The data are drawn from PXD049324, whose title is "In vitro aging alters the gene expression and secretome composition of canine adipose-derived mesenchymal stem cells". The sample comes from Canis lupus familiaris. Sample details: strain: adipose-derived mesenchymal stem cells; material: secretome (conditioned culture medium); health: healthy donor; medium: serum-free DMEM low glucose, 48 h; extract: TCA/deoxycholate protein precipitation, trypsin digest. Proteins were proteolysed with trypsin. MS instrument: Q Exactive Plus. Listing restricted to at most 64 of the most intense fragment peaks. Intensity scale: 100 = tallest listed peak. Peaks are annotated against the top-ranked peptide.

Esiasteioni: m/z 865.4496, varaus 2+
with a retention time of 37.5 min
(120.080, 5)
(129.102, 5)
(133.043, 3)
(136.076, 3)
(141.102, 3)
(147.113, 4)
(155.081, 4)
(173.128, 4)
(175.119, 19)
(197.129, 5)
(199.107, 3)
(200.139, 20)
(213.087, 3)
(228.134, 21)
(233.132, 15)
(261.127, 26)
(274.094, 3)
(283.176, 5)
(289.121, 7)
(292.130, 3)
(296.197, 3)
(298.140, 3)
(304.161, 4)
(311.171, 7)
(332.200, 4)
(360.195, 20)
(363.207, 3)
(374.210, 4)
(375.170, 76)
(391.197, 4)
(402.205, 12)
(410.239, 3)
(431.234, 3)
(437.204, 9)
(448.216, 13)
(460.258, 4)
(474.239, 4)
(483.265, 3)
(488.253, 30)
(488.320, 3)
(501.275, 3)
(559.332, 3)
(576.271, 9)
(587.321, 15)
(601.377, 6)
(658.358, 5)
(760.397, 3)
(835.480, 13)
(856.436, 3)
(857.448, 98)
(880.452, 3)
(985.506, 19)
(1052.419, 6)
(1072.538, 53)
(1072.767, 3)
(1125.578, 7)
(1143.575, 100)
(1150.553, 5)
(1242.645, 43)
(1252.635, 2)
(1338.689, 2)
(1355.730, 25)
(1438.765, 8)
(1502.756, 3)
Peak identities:
y1: 175.119
a2: 200.139
b2: 228.134
int IM(ox)-28: 233.132
int IM(ox): 261.127
y2: 304.161
b3-64: 311.171
int M(ox)LV: 360.195
int IM(ox)L: 374.210
b3: 375.170
y3: 391.197
int QPAL: 410.239
int M(ox)LVA: 431.234
y4: 448.216
a4: 460.258
b4: 488.253
y5: 576.271
b5: 587.321
b6: 658.358
y7: 760.397
prec-18^2: 856.436
y8: 857.448
y9: 985.506
y10: 1072.538
y11: 1143.575
y12: 1242.645
y13: 1355.730
y14-64: 1438.765
y14: 1502.756
Leading candidate: NIM(ox)LVASQPALQGSER
Est. probability: 99%
Molecular formula: C72H124N22O25S; Monoisotopic mass: 1728.8829 Da; Precursor error: +1.0 ppm; Observed mass: 1728.885 Da; Specificity: one end was not made by the enzyme; Residues whose order the peaks leave open: N1-I2, A10-L11